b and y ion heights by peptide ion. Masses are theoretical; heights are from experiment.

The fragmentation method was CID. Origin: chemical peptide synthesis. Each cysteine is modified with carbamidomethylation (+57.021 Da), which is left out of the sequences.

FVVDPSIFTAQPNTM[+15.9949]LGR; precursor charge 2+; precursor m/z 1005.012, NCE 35
345.224  1 = y3
461.239  5 = b4
492.260  2 = y4
593.308  2 = y5
645.324  2 = b6
707.350  2 = y6
758.408  17 = b7
774.896  18 = y14^2
804.403  100 = y7
881.943  6 = y16^2
905.477  12 = b8
931.477  1 = y17^2
932.462  36 = y8
1077.562  13 = b10
1104.547  26 = y10
1205.620  36 = b11
1251.615  46 = y11
1364.699  5 = y12
1451.731  2 = y13
1548.784  15 = y14
1663.811  4 = y15
1664.799  5 = b15
1777.883  1 = b16

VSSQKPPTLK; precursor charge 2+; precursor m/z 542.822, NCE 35
187.108  8 = b2
260.197  4 = y2
342.226  1 = y6^2
361.245  2 = y3
402.198  14 = b4
406.255  6 = y7^2
449.771  100 = y8^2
458.297  4 = y4
469.769  1 = b9^2
493.287  90 = y9^2
530.293  13 = b5
555.350  98 = y5
627.346  2 = b6
683.445  29 = y6
724.399  1 = b7
811.504  12 = y7
825.446  6 = b8
898.536  19 = y8
938.531  15 = b9
985.568  4 = y9

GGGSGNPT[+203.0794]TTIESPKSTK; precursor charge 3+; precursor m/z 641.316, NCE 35
259.104  5 = b4
316.125  5 = b5
324.190  2 = y6^2
430.168  7 = b6
560.340  5 = y5
647.372  2 = y6
698.364  2 = y11^2
746.891  100 = y12^2
776.415  2 = y7
794.378  2 = b15^2
803.912  33 = y13^2
831.348  5 = b8
832.423  60 = y14^2
837.894  2 = b16^2
875.939  14 = y15^2
888.418  2 = b17^2
889.499  2 = y8
904.450  7 = y16^2

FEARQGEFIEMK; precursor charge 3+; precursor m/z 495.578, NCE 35
277.118  12 = b2
278.153  10 = y2
334.178  2 = y5^2
407.196  3 = y3
409.693  5 = b7^2
483.227  7 = b8^2
520.280  5 = y4
539.769  2 = b9^2
569.290  3 = y9^2
604.808  100 = y10^2
667.348  9 = y5
669.811  22 = b11^2
689.337  1 = b6
818.379  3 = b7
965.448  1 = b8

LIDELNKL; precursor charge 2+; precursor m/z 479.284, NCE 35
227.175  25 = b2
260.197  3 = y2
342.202  6 = b3
374.240  7 = y3
413.737  16 = b7^2
422.742  4 = y7^2
471.245  18 = b4
487.324  5 = y4
584.329  5 = b5
616.366  7 = y5
698.372  6 = b6
731.393  100 = y6
826.467  18 = b7
844.477  4 = y7

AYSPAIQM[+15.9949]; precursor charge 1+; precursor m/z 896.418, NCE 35
294.112  10 = y2
407.196  6 = y3
490.230  2 = b5
575.286  100 = y5
603.314  16 = b6
662.318  33 = y6
731.372  23 = b7

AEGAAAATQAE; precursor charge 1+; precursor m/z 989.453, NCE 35
400.183  1 = b5
448.204  2 = y4
471.220  8 = b6
519.241  9 = y5
542.257  21 = b7
590.278  13 = y6
643.305  20 = b8
661.315  6 = y7
732.352  1 = y8
771.363  62 = b9
789.374  12 = y9
842.400  100 = b10
918.416  1 = y10

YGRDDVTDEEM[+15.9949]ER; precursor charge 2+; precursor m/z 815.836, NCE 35
304.162  2 = y2
377.193  4 = b3
451.197  8 = y3
492.220  16 = b4
580.240  11 = y4
590.741  3 = b10^2
607.247  56 = b5
627.743  4 = y10^2
706.315  11 = b6
709.282  70 = y5
728.780  2 = b12^2
734.304  2 = y12^2
807.363  74 = b7
824.309  3 = y6
922.390  100 = b8
925.357  9 = y7
1024.425  28 = y8
1051.433  16 = b9
1139.452  11 = y9
1180.475  13 = b10
1254.479  5 = y10
1327.511  3 = b11
1410.580  1 = y11
1456.553  7 = b12

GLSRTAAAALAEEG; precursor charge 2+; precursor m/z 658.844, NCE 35
205.082  5 = y2
334.124  9 = y3
400.225  3 = b9^2
405.162  22 = y4
414.246  2 = b4
456.767  12 = b10^2
492.285  21 = b11^2
515.294  4 = b5
518.246  29 = y5
530.275  2 = y11^2
556.807  51 = b12^2
573.791  4 = y12^2
586.331  23 = b6
589.283  22 = y6
621.328  100 = b13^2
630.333  4 = y13^2
728.405  38 = b8
731.357  9 = y8
799.442  55 = b9
802.394  2 = y9
912.526  85 = b10
983.563  48 = b11
1112.606  31 = b12